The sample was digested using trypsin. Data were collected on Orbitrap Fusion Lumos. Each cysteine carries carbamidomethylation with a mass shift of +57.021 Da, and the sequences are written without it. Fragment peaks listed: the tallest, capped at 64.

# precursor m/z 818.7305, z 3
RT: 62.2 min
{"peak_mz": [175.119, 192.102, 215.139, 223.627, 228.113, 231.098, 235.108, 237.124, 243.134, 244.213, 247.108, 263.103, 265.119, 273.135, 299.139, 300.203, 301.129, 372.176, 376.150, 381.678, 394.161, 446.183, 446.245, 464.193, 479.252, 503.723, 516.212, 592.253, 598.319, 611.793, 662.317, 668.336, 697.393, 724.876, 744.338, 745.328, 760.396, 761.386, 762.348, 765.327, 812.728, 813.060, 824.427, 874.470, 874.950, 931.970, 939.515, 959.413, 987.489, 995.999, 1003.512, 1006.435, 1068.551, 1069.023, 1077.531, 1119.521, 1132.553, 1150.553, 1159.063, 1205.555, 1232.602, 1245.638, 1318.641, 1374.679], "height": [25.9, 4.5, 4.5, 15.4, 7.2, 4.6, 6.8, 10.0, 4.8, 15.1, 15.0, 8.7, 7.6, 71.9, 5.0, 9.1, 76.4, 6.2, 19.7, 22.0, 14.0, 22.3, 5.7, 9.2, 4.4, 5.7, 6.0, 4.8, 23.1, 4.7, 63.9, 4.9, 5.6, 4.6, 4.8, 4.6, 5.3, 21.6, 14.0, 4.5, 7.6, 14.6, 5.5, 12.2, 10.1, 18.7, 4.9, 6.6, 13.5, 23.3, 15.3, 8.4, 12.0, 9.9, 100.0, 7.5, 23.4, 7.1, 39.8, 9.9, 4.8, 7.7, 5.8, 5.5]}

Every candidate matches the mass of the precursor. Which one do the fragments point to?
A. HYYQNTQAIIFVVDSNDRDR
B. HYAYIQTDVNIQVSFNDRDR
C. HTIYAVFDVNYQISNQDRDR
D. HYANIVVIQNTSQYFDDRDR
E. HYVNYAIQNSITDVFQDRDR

Candidate A: HYYQNTQAIIFVVDSNDRDR. Matching the b and y ions to the spectrum gives 22 for A, 8 for B, 5 for C, 6 for D and 6 for E.

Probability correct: 0.99
Matched peaks: 175.12 y1+, 446.25 y3+, 223.63 y3++, 762.35 y6+, 381.68 y6++, 611.79 y10++, 668.34 y11++, 724.88 y12++, 760.40 y13++, 824.43 y14++, 874.95 y15++, 931.97 y16++, 996.00 y17++, 1077.53 y18++, 1159.06 y19++, 301.13 b2+, 464.19 b3+, 592.25 b4+, 1006.44 b8+, 503.72 b8++, 1119.52 b9+, 1232.60 b10+, 744.34 y6-H2O+, 745.33 y6-NH3+, 959.41 y8-NH3+, 1205.56 y10-NH3+, 1318.64 y11-NH3+, 987.49 y17-NH3++, 1069.02 y18-NH3++, 1150.55 y19-NH3++, 446.18 b3-H2O+, 273.14 a2+, 812.73 precursor-H2O+++, 813.06 precursor-NH3+++